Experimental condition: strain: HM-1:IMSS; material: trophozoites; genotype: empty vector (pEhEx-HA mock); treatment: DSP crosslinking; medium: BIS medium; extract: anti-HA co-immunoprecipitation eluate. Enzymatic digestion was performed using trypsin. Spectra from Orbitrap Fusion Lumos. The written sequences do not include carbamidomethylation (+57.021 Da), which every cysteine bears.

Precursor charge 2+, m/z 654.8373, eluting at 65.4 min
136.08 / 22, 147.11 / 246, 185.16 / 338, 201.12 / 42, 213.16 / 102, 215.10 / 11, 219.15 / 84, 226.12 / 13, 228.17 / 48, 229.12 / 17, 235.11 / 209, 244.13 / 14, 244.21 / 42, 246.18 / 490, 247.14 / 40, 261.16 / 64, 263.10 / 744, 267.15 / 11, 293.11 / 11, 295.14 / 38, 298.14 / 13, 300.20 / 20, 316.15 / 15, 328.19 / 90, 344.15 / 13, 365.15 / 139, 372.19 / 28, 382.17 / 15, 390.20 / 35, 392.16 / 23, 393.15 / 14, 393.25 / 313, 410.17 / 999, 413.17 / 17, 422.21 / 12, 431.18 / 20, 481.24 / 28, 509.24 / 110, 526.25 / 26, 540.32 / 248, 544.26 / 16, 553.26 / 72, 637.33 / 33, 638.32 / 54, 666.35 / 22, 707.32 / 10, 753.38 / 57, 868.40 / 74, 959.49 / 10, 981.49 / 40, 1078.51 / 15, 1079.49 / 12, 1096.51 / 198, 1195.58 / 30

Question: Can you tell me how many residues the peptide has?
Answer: Its length is 11 residues.

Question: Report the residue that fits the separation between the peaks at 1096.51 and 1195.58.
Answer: Gap of 99.07 observed, consistent with residue mass 99.07 for valine (V).

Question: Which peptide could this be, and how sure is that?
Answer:
1) LVDLDSLYENK: 99%

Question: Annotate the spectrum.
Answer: Y immonium 136.08, y1+ 147.11, a2+ 185.16, b2+ 213.16, y2-NH3+ 244.13, y2+ 261.16, int(LDS-H2O) 298.14, int(LDS) 316.15, b3+ 328.19, int(DLD) 344.15, y3-H2O+ 372.19, y3+ 390.20, int(DLDS) 431.18, y4+ 553.26, y5+ 666.35, y6+ 753.38, y7+ 868.40, y8+ 981.49, y9-H2O+ 1078.51, y9-NH3+ 1079.49, y9+ 1096.51, y10+ 1195.58

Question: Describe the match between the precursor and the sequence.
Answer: The deviation from the calculated m/z of 654.8377 is -0.6 ppm.

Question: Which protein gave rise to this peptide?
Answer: Uncharacterized protein (EHI_096340, C4LWE7), residues 95 to 105.

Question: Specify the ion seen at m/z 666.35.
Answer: The identity of the m/z 666.35 peak is y5+: the last 5 residues (LYENK), charge 1+.

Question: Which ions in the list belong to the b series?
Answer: b2 and b3.